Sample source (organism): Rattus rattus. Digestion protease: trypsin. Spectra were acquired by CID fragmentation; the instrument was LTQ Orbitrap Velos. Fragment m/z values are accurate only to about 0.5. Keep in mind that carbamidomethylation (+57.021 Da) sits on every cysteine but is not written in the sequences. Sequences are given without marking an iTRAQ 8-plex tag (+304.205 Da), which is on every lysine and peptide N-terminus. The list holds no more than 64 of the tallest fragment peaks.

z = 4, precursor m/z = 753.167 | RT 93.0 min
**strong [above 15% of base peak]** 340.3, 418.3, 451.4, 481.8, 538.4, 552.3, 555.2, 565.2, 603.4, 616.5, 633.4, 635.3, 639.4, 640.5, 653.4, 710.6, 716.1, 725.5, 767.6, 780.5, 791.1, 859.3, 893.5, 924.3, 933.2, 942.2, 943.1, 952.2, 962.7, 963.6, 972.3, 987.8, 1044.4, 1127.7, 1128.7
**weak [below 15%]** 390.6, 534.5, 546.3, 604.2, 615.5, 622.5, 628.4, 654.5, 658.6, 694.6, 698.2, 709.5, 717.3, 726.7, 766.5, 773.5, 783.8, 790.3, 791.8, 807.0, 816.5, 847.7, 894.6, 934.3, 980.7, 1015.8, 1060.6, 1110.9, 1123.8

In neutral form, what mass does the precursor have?
(m/z − 1.00728) × 4 = 3008.639 Da.

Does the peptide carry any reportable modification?
Affirmative: oxidation on M13.

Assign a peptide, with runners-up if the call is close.
INTFISFPLELDM(ox)TPFLASTK (prob. 0.99)

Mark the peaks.
418.3 = b1+, 451.4 = y1+, 534.5 = y7++, 552.3 = y2+, 633.4 = b3+, 639.4 = y3+, 640.5 = y3+ M+1, 658.6 = y9++, 710.6 = y4+, 716.1 = y10++, 780.5 = b4+, 893.5 = b5+ or y13++, 942.2 = y14++, 980.7 = b6+, 1015.8 = y15++, 1127.7 = b7+, 1128.7 = b7+ M+1